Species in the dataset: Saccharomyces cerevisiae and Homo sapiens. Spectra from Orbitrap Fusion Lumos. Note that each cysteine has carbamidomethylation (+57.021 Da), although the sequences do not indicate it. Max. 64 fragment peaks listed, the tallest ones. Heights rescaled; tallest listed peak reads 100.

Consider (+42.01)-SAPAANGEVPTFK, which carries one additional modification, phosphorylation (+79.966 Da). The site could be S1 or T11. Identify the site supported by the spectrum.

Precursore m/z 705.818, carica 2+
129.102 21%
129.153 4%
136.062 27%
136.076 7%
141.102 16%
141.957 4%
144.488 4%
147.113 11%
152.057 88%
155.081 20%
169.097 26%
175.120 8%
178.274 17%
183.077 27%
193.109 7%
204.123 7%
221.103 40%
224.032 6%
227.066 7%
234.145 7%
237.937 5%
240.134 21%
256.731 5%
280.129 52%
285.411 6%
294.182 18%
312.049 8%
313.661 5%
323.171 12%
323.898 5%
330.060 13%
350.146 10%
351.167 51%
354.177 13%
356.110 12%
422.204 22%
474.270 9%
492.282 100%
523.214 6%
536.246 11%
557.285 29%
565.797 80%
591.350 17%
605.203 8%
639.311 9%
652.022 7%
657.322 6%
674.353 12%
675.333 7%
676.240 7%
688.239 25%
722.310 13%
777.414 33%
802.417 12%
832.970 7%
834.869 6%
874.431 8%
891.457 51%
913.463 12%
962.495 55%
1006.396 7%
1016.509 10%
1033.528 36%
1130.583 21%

S1 accounts for y4 at 492.282, y11++ at 565.797 and y9 at 962.495, which T11 cannot do. The modification resides on S1; written in full, (+42.01)-S(+79.97)APAANGEVPTFK.

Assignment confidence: 99%
Assignments:
- y4, 492.282
- y11++, 565.797
- y9, 962.495
- b3-H3PO4, 280.129
- b4-H3PO4, 351.167
- y8, 891.457
- y10, 1033.528
- y7, 777.414
- y11-NH3++, 557.285
- b2-H3PO4, 183.077
- internal AP, 169.097
- b5-H3PO4, 422.204
- internal APA, 240.134
- y1-H2O, 129.102
- y11, 1130.583
- y2, 294.182
- y5, 591.350
- internal AP-CO, 141.102
- b8-H3PO4, 722.310
- internal PAAN, 354.177
- y1, 147.113
- b6-H3PO4, 536.246
- y10-NH3, 1016.509
- y4-H2O, 474.270
- y8-NH3, 874.431